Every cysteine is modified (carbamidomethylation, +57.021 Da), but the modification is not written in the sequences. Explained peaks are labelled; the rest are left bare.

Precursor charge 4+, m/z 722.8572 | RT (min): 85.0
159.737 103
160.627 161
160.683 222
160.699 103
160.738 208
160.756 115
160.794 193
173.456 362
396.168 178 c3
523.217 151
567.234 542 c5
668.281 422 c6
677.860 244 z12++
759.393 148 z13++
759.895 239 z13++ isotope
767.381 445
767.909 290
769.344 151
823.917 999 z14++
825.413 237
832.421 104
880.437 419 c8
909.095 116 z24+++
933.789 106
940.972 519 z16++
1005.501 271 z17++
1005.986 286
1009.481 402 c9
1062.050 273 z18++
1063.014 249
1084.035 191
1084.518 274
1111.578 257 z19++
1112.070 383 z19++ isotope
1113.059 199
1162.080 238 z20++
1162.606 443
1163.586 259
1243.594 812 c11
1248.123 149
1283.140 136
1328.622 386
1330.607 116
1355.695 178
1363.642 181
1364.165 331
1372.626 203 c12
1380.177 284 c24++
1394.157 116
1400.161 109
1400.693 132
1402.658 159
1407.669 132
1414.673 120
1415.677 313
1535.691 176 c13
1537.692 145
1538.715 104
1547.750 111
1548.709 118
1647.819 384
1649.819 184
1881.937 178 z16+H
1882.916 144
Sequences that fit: {"FACNGTVIEHPEYGEVIQLQGDQRK": "probable"}
Formula: C125H194N36O41S
Calculated mass: 2887.3923 Da
Share of listed intensity explained: 46%
Cleavages seen: 11 of 24
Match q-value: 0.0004
Order taken from the database: A2-C3, N4-G5, H10-P11, G14-R24

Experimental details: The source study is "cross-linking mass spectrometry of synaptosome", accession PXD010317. The biological material was derived from Mus musculus. Synaptosomes/microsomes isolated by sucrose-gradient centrifugation, cross-linked with 1 mM DSSO, reduced, alkylated, Lys-C/trypsin digested, SCX fractionated; C18 reversed-phase LC on Orbitrap with CID-MS2-MS3-ETD-MS2 acquisition. Digestion protease: trypsin. MS instrument: LTQ Orbitrap Elite | fragmentation: ETD.